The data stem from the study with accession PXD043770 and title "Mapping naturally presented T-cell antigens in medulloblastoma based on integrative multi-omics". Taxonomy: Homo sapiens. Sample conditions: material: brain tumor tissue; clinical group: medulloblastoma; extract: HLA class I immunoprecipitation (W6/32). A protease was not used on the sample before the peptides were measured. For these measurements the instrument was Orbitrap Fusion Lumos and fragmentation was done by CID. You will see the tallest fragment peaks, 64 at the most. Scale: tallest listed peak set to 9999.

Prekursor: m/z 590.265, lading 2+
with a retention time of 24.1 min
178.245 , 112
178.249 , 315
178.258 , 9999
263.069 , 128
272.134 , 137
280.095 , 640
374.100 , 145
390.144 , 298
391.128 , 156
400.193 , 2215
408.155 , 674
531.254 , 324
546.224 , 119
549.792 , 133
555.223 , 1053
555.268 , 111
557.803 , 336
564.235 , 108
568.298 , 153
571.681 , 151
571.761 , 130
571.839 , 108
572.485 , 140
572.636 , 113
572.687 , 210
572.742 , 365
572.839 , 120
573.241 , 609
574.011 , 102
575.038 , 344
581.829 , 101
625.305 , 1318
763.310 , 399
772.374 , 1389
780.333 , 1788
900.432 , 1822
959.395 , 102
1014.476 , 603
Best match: RDQPQFQNM(ox) (prob. 0.99)
Molecular formula: C48H74N16O17S | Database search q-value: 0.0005 | Order not fixed by the main ion series: R1-D2, P4-Q5
Ions assigned: [(263.069, "y2-17"), (272.134, "b2"), (280.095, "y2"), (390.144, "y3-18"), (391.128, "y3-17"), (400.193, "b3"), (408.155, "y3"), (555.223, "y4"), (625.305, "b5"), (763.310, "y6-17"), (772.374, "b6"), (780.333, "y6"), (900.432, "b7"), (1014.476, "b8")]